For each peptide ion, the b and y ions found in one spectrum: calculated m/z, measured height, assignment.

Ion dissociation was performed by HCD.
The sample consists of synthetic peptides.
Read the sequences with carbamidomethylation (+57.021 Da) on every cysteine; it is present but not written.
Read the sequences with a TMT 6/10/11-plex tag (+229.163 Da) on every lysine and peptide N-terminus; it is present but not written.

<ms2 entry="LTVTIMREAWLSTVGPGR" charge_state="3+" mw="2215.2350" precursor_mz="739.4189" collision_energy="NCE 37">
<mzs>175.119 329.193 343.254 386.215 522.826 543.370 587.347 644.418 673.363 715.905 757.502 772.447 786.447 815.963 837.443 866.487 888.543 916.021 937.501 944.532 972.526 1043.563 1172.606</mzs>
<intensities>76 25 100 34 53 28 33 47 64 23 51 48 49 47 36 73 22 25 99 59 34 26 34</intensities>
<ion>"y1" "y3" "b1" "y4" "b7^2" "b3" "b8^2" "b4" "y7" "b10^2" "b5" "b11^2" "y8" "b12^2" "y15^2" "b13^2" "b6" "b14^2" "y17^2" "b15^2" "y9" "y10" "y11"</ion>
</ms2>

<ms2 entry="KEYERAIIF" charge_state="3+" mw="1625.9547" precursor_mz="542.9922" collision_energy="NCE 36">
<mzs>166.086 279.170 358.739 440.271 504.792 582.843 618.361 619.393 674.903 731.445 911.499 1040.541</mzs>
<intensities>100 26 79 37 63 47 47 32 79 37 58 53</intensities>
<ion>"y1" "y2" "b2^2" "b3^2" "b4^2" "b5^2" "b6^2" "y5" "b7^2" "b8^2" "y7" "y8"</ion>
</ms2>

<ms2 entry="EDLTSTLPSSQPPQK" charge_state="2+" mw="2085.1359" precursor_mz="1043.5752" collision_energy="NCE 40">
<mzs>359.213 376.276 474.240 504.334 587.324 601.387 688.371 698.440 775.404 826.498 876.451 913.530 989.535 1097.615 1173.620 1388.711</mzs>
<intensities>18 41 64 10 20 45 24 100 23 2 32 2 21 12 3 2</intensities>
<ion>"b1" "y1" "b2" "y2" "b3" "y3" "b4" "y4" "b5" "y5" "b6" "y6" "b7" "y8" "b9" "b11"</ion>
</ms2>

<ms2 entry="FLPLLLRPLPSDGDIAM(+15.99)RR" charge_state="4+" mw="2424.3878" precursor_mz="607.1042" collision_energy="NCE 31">
<mzs>166.114 175.119 331.692 377.239 378.517 389.205 417.716 448.563 475.230 478.255 490.323 541.868 549.293 567.272 587.375 646.031 646.936 662.377 672.340 683.726 700.460 738.979 751.099 796.492 813.544 825.003 882.516 939.059 968.543</mzs>
<intensities>2 9 93 12 1 2 56 1 12 1 16 20 2 7 12 6 22 4 20 5 12 16 9 63 10 5 100 3 3</intensities>
<ion>"y2^2" "y1" "y5^2" "b1" "y10^3" "y6^2" "y7^2" "y12^3" "y8^2" "y3" "b2" "b7^2" "y4" "y10^2" "b3" "y17^3" "b9^2" "y5" "y12^2" "y18^3" "b4" "b11^2" "b18^3" "b12^2" "b5" "b13^2" "b14^2" "b15^2" "y17^2"</ion>
</ms2>

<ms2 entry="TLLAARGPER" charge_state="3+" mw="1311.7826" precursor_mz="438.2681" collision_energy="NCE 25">
<mzs>175.119 201.111 229.622 304.162 307.672 331.218 343.191 378.709 401.214 428.284 435.251 444.302</mzs>
<intensities>100 4 7 2 5 16 3 5 13 35 7 63</intensities>
<ion>"y1" "y3^2" "y4^2" "y2" "y5^2" "b1" "y6^2" "y7^2" "y3" "b6^2" "y8^2" "b2"</ion>
</ms2>

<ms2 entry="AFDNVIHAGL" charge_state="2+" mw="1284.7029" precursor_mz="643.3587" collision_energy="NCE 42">
<mzs>132.102 189.123 260.160 301.207 397.219 448.276 513.782 563.303 677.346 776.414 889.498</mzs>
<intensities>2 4 1 12 12 9 3 45 100 70 24</intensities>
<ion>"y1" "y2" "y3" "b1" "y4" "b2" "b7^2" "b3" "b4" "b5" "b6"</ion>
</ms2>

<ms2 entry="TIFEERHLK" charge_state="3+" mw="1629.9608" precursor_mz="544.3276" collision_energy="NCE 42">
<mzs>313.713 331.218 376.276 391.764 444.302 456.285 489.360 503.282 520.806 571.811 591.370 594.340 626.419 628.353 650.882 720.413 849.456 1005.557 1187.673</mzs>
<intensities>21 38 100 20 45 55 69 26 3 8 31 8 47 4 10 39 16 3 3</intensities>
<ion>"y3^2" "b1" "y1" "y4^2" "b2" "y5^2" "y2" "b6^2" "y6^2" "b7^2" "b3" "y7^2" "y3" "b8^2" "y8^2" "b4" "b5" "b6" "y7"</ion>
</ms2>

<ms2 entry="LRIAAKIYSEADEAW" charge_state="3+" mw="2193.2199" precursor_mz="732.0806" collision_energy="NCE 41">
<mzs>205.097 250.181 276.134 343.254 499.355 556.389 612.439 612.931 683.477 694.463 737.979 754.514 802.500 838.019 895.532 960.054 995.572</mzs>
<intensities>68 7 24 8 7 22 5 18 3 17 15 5 31 13 100 18 2</intensities>
<ion>"y1" "b2^2" "y2" "b1" "b2" "b6^2" "b3" "b7^2" "b4" "b8^2" "b9^2" "b5" "b10^2" "b11^2" "b12^2" "b13^2" "b14^2"</ion>
</ms2>

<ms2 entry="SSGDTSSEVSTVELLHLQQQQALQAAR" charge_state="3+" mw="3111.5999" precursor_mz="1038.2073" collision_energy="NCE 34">
<mzs>175.119 246.156 317.202 404.234 443.249 445.252 461.256 507.278 558.336 576.283 629.373 677.330 696.379 752.921 757.432 764.362 809.463 851.394 885.490 929.965 980.437 986.507 1013.549 1050.536 1079.505 1114.566 1141.607 1166.537 1178.595 1218.646 1242.624 1254.691 1267.585 1366.654 1391.750 1495.696 1504.834 1608.780 1617.918 1721.864 1746.961</mzs>
<intensities>28 10 21 6 2 15 5 4 12 49 18 17 16 2 19 29 2 23 23 5 100 3 36 3 46 4 71 18 2 3 2 67 14 9 55 25 16 14 7 9 6</intensities>
<ion>"y1" "y2" "b1" "b2" "y8^2" "y4" "b3" "y9^2" "y5" "b4" "y6" "b5" "y12^2" "y13^2" "y7" "b6" "y14^2" "b7" "y8" "b16^2" "b8" "b17^2" "y9" "b18^2" "b9" "b19^2" "y10" "b10" "b20^2" "y22^2" "b21^2" "y11" "b11" "b12" "y12" "b13" "y13" "b14" "y14" "b15" "y15"</ion>
</ms2>

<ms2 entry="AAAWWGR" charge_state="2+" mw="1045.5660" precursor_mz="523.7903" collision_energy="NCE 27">
<mzs>175.119 232.140 301.207 372.244 418.220 443.282 604.299 629.361 675.336 746.373 815.440 872.462</mzs>
<intensities>92 15 55 33 7 59 14 100 18 33 38 33</intensities>
<ion>"y1" "y2" "b1" "b2" "y3" "b3" "y4" "b4" "y5" "y6" "b5" "b6"</ion>
</ms2>

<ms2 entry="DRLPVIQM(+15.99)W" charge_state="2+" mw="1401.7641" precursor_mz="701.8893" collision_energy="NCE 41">
<mzs>205.097 345.197 352.133 356.221 405.755 462.297 501.298 526.327 599.844 614.382 711.435 810.503 923.588 1051.646</mzs>
<intensities>41 20 11 23 59 56 46 100 5 13 11 73 56 32</intensities>
<ion>"y1" "b1" "y2" "b4^2" "b5^2" "b6^2" "b2" "b7^2" "b8^2" "b3" "b4" "b5" "b6" "b7"</ion>
</ms2>

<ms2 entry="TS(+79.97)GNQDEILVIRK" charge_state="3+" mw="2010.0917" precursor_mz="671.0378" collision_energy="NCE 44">
<mzs>266.692 323.234 331.218 372.768 376.276 485.852 498.216 532.377 550.374 607.887 645.461 669.281 671.916 728.938 744.529 757.449 912.366 970.697 1041.409 1099.740 1214.767</mzs>
<intensities>3 5 25 8 100 20 3 5 34 3 7 4 4 2 8 5 4 6 5 6 6</intensities>
<ion>"y2^2" "y3^2" "b1" "y4^2" "y1" "y6^2" "b2" "y2" "y7^2" "y8^2" "y3" "b4" "y9^2" "y10^2" "y4" "y11^2" "b6" "y6" "b7" "y7" "y8"</ion>
</ms2>

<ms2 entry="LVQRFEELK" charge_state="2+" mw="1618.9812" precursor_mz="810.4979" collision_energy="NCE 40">
<mzs>343.254 363.745 376.276 442.323 489.360 501.800 525.811 566.322 570.381 589.840 618.402 622.864 639.374 726.482 747.445 873.551 894.513 1002.593 1050.615 1131.636 1178.673 1244.720 1277.741</mzs>
<intensities>100 2 76 63 47 5 4 12 36 3 25 3 7 21 18 7 36 32 6 51 6 15 11</intensities>
<ion>"b1" "b4^2" "y1" "b2" "y2" "b6^2" "y6^2" "b7^2" "b3" "y7^2" "y3" "b8^2" "y8^2" "b4" "y4" "b5" "y5" "b6" "y6" "b7" "y7" "b8" "y8"</ion>
</ms2>

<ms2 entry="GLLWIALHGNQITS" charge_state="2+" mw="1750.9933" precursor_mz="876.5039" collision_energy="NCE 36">
<mzs>207.098 287.192 320.182 400.276 513.360 567.355 595.866 652.887 699.439 716.917 756.363 773.459 812.523 823.983 869.448 883.560 996.644 1133.703</mzs>
<intensities>3 7 1 25 43 21 33 46 61 66 13 10 51 2 2 100 65 6</intensities>
<ion>"y2" "b1" "y3" "b2" "b3" "b8^2" "b9^2" "b10^2" "b4" "b11^2" "y7" "b12^2" "b5" "b13^2" "y8" "b6" "b7" "b8"</ion>
</ms2>